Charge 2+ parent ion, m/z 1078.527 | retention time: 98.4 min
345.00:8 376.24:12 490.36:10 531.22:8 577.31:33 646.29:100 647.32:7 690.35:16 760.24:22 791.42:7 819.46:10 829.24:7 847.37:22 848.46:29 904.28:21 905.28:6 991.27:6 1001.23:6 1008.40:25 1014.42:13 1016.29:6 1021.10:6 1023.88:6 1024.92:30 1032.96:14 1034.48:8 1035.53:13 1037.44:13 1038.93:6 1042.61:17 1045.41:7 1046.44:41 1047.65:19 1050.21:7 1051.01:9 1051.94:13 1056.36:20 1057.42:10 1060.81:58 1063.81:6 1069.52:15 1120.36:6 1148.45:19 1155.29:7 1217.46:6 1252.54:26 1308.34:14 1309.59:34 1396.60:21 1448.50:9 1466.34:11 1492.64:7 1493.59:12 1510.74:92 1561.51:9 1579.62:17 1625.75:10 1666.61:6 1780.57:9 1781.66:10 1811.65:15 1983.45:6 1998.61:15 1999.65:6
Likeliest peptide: (tmt)-DWDNSGPFC(cam)GTISNK(tmt)
Certainty: 99%
Formula: C88[13C]8H144N22[15N]2O30S | Monoisotopic mass: 2155.0410 Da | Backbone bonds with an ion: 14 of 14 | Protein: Protein PALS2 (Pals2, Q9JLB0) | Neutral mass: 2155.039 Da | Order taken from the database: none
Interpreted peaks: 646.29: b3; 1510.74: y12; 1309.59: y10; 577.31: y3; 848.46: y6; 1252.54: y9; 1008.40: y7; 847.37: b5; 760.24: b4; 1396.60: y11; 904.28: b6; 1148.45: b8; 1579.62: b12; 690.35: y4; 1069.52: precursor-18(2+); 1811.65: y14; 1308.34: b9; 1493.59: y12-17; 376.24: y1; 1781.66: b14 M+1; 490.36: y2; 1625.75: y13; 1561.51: b12-18; 1780.57: b14; 1448.50: b11-18; 345.00: b1; 531.22: b2; 791.42: y5; 1492.64: y12-18; 829.24: b5-18; 647.32: b3 M+1; 1001.23: b7; 1666.61: b13; 905.28: b6 M+1; 1120.36: a8

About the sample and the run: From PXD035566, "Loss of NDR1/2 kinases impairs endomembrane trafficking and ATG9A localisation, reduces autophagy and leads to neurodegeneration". Biological source: Mus musculus. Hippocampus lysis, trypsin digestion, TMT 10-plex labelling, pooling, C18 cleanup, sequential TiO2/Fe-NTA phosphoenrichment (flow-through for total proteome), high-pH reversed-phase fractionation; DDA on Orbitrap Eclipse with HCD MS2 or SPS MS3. Experimental condition: strain: C57BL/6J background; material: hippocampus; time: postnatal day 20; extract: total proteome (phospho-enrichment flow-through), high-pH reversed-phase fraction; tmt mix: 5 control and 5 Ndr1/2 double knockout hippocampi; fraction: high-pH fraction 4. For digestion, trypsin was used. These are CID spectra acquired on Orbitrap Eclipse. Fragment m/z values are accurate only to about 0.5.